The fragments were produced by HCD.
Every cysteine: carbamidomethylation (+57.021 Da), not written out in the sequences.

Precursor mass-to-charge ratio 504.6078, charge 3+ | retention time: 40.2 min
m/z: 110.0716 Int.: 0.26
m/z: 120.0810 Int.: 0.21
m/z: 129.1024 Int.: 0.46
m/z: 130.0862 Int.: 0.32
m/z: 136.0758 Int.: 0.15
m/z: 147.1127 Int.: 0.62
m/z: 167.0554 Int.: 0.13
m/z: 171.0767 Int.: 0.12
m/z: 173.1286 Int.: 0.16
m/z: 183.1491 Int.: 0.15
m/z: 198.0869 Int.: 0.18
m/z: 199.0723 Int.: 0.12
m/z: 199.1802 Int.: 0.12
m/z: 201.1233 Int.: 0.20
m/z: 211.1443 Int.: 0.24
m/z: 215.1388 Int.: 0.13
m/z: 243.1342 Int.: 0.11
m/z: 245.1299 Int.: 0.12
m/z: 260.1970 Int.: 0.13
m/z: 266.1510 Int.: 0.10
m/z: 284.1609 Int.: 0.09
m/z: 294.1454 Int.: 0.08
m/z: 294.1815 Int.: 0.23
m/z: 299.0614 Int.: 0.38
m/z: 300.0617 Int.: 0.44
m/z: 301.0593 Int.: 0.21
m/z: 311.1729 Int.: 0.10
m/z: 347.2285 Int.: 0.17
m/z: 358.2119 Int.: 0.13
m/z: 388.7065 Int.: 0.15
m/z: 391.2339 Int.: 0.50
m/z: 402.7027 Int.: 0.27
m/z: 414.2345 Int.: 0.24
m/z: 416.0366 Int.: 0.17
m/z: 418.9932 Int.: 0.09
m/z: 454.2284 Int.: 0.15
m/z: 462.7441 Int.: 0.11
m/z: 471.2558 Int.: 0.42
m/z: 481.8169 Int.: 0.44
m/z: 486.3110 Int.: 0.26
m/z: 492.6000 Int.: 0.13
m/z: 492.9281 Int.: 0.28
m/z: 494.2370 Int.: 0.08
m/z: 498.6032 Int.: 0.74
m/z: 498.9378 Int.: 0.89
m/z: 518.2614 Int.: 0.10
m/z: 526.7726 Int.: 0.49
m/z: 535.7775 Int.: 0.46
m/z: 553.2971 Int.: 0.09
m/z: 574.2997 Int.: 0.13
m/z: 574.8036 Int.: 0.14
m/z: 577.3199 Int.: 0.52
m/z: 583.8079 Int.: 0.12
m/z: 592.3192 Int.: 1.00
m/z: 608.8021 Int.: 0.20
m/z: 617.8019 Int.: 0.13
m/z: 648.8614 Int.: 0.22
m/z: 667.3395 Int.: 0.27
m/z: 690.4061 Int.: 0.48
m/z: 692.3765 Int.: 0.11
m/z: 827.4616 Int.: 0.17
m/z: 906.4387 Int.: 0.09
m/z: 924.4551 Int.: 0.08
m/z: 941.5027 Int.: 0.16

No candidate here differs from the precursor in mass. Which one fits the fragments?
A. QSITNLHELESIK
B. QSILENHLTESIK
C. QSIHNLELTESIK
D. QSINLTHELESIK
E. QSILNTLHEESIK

B, which is QSILENHLTESIK. Matched b and y ions by option: 6 for A, 13 for B, 8 for C, 6 for D and 7 for E.

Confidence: 99%
What each peak is:
  110.0716 immonium H
  129.1024 y1-H2O
  130.0862 y1-NH3
  147.1127 y1
  173.1286 int. SI-CO
  198.0869 b2-H2O
  199.0723 b2-NH3
  201.1233 int. SI
  215.1388 int. LT
  243.1342 int. LE
  260.1970 y2
  311.1729 b3-H2O
  347.2285 y3
  402.7027 b7-H2O++
  414.2345 y7++
  462.7441 y8-NH3++
  471.2558 y8++
  494.2370 int. LENH
  498.6032 precursor-H2O+++
  498.9378 precursor-H2O+++ isotope
  526.7726 y9-H2O++
  535.7775 y9++
  553.2971 b5-H2O
  577.3199 y5
  583.8079 y10-NH3++
  592.3192 y10++
  617.8019 b11-H2O++
  648.8614 y11++
  667.3395 b6-H2O
  690.4061 y6
  692.3765 y12++
  827.4616 y7
  941.5027 y8